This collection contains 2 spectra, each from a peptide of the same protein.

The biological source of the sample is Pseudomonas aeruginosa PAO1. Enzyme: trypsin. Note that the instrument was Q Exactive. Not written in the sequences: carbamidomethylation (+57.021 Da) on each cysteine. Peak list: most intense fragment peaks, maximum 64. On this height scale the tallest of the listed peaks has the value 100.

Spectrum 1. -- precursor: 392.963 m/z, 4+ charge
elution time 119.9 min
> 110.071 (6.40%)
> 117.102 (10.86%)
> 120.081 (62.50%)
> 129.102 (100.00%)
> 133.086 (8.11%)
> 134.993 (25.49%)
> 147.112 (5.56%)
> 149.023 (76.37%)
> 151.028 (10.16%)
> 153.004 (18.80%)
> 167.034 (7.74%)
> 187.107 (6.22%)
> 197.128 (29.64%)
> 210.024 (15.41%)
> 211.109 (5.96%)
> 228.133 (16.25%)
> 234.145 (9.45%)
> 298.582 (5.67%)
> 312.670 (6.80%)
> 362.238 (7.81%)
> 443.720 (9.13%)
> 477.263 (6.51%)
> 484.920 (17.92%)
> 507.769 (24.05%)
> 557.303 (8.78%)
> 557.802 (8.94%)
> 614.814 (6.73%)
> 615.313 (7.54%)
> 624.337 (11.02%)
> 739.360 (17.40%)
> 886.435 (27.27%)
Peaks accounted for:
mz,ion
147.112,y1 +K
234.145,y2 +S
362.238,y3 +K
477.263,y4 +D
624.337,y5 +F
312.670,y5^2
739.360,y6 +D
886.435,y7 +F
443.720,y7^2
507.769,y8^2 +K
557.303,y9^2 +V
614.814,y10^2 +D
228.133,b2 +VQ
129.102,y1-18
211.109,b2-17
120.081,imm. F
557.802,y9^2 M+1
615.313,y10^2 M+1
Possible sequences:
  VQLDVKFDFDKSK - very high, 99%

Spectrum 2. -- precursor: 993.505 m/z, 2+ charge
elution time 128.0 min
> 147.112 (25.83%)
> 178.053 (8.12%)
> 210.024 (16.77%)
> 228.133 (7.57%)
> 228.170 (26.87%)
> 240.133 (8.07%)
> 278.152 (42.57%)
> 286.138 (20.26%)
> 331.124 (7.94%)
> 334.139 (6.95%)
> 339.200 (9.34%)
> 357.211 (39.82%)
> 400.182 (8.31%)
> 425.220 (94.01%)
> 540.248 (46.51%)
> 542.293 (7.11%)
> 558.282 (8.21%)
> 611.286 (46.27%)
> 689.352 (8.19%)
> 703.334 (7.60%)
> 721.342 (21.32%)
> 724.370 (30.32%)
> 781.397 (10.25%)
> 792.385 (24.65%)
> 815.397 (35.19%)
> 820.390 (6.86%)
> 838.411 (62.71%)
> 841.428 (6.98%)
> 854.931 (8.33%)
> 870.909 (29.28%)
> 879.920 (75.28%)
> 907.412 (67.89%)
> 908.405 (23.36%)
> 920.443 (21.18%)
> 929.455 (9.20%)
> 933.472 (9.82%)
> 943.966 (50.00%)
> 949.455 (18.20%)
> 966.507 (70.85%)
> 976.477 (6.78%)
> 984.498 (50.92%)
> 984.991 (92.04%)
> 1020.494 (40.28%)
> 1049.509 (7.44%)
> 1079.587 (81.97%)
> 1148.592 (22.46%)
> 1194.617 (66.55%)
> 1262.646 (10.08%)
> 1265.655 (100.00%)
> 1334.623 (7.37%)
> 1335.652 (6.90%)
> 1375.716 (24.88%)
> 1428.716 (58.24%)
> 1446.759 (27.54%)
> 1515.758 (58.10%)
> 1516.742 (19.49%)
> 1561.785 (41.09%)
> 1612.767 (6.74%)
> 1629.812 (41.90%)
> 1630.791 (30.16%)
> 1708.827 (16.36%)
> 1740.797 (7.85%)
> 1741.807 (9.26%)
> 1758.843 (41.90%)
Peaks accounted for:
mz,ion
147.112,y1 +K
278.152,y2 +M
425.220,y3 +F
540.248,y4 +D
611.286,y5 +A
724.370,y6 +L
838.411,y7 +N
966.507,y8 +K
1079.587,y9 +I
1194.617,y10 +D
1265.655,y11 +A
1428.716,y12 +Y
1515.758,y13 +S
1629.812,y14 +N
815.397,y14^2
1758.843,y15 +E
879.920,y15^2
943.966,y16^2 +K
228.170,b2 +VK
357.211,b3 +E
558.282,b5 +NS
721.342,b6 +Y
792.385,b7 +A
907.412,b8 +D
1020.494,b9 +I
1148.592,b10 +K
1262.646,b11 +N
1375.716,b12 +L
1446.759,b13 +A
1561.785,b14 +D
781.397,b14^2
1708.827,b15 +F
854.931,b15^2
920.443,b16^2 +M
820.390,y7-18
1612.767,y14-17
1740.797,y15-18
1741.807,y15-17
870.909,y15-18^2
339.200,b3-18
703.334,b6-18
984.498,prec-18^2
984.991,prec-17^2
228.133,internal-NL
331.124,internal-ENS
334.139,internal-ADF
Possible sequences:
  VKENSYADIKNLADFMK - very high, 99%

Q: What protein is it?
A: Outer membrane porin F (oprF, P13794).

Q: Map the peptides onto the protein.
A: VQLDVKFDFDKSK (238-250), VKENSYADIKNLADFMK (251-267).

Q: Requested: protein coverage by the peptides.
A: A total of 30 of 350 residues (9%).